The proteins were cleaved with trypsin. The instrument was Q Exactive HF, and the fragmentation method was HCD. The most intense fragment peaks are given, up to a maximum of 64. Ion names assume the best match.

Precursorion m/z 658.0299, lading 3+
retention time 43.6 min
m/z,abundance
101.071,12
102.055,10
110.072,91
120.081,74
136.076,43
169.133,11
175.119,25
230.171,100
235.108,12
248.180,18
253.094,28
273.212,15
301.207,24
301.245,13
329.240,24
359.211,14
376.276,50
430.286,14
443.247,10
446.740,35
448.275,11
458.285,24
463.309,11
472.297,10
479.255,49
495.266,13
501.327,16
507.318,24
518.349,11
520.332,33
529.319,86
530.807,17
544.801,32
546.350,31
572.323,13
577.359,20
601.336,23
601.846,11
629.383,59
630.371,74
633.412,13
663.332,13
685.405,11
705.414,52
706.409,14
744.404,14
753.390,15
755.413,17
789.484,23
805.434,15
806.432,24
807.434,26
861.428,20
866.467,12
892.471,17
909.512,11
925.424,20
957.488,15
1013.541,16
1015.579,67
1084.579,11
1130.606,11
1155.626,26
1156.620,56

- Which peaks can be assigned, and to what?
  175.119 y1 +R | 301.207 y5++ | 789.484 y7 +TS | 1015.579 y9 +PE | 1130.606 y10 +D | 430.286 b2 +[+229.1629]-LS | 577.359 b3 +F | 705.414 b4 +Q | 479.255 b6++ +HD | 101.071 Imm-Q | 102.055 Imm-E | 110.072 Imm-H | 120.081 Imm-F | 230.171 intact tag

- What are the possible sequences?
  #1 [+229.1629]-LSFQHDPETSVLTLR | confident, 99%

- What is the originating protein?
  Glucosidase II alpha subunit (Ganab, D3ZAN3), residues 937 to 951; the same sequence is also encoded elsewhere (other genes: 1).

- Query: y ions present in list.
  y1, y5, y7, y9 and y10.

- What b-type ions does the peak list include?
  b2, b3, b4 and b6.